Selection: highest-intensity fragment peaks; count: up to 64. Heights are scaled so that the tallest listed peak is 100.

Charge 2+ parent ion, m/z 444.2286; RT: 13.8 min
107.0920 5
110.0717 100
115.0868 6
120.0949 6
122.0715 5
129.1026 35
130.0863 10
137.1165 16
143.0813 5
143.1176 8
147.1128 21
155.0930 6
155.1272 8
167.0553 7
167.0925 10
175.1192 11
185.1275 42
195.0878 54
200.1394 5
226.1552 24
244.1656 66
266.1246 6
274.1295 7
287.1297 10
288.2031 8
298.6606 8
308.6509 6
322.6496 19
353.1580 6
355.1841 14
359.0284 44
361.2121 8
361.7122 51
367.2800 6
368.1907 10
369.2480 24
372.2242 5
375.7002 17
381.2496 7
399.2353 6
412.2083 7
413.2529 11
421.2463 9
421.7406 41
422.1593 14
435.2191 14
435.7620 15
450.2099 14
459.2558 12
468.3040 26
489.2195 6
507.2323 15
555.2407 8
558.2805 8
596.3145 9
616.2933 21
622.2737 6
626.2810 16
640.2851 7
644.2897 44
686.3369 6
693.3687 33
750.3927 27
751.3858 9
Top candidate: HGPHSGAPK
How sure: 99%
Other contenders: -
Molecular formula: C38H58N14O11; Bonds covered: 8 of 8; From protein: IQ motif and SEC7 domain-containing protein 1 (IQSEC1, Q6DN90); Organism: Homo sapiens; Precursor neutral mass: 886.443 Da; Order not shown by the fragments: none
Peak annotations: y1 = 147.1128 | y2 = 244.1656 | y4 = 372.2242 | y5 = 459.2558 | y6 = 596.3145 | y6(2+) = 298.6606 | y7 = 693.3687 | y8 = 750.3927 | y8(2+) = 375.7002 | b2 = 195.0878 | b6(2+) = 287.1297 | b7 = 644.2897 | b7(2+) = 322.6496 | y1-H2O = 129.1026 | y1-NH3 = 130.0863 | y2-H2O = 226.1552 | b3-H2O = 274.1295 | b6-H2O = 555.2407 | b7-H2O = 626.2810 | a2 = 167.0925 | a7 = 616.2933 | precursor-H2O(2+) = 435.2191 | internal-HSGA = 353.1580 | internal-PHSGA = 450.2099 | immonium H = 110.0717

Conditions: The sample analysed here came from Homo sapiens. Formalin-fixed paraffin-embedded tumor tissues from 20 patients with diffuse large B-cell lymphoma were profiled by super-SILAC spike-in proteomics with hybrid label-free quantification to test whether protein expression segregates the cell-of-origin subtypes (ABC vs GCB). Each patient sample was fractionated into six strong anion exchange fractions, and support vector machines were used to select discriminating proteins. The sample: material: formalin-fixed paraffin-embedded tumor tissue; clinical group: diffuse large B-cell lymphoma; mixed: patient tumor and super-SILAC cell line standard; extract: tryptic peptides, strong anion exchange fractionation. The sample was digested using trypsin. Fragmentation technique: HCD.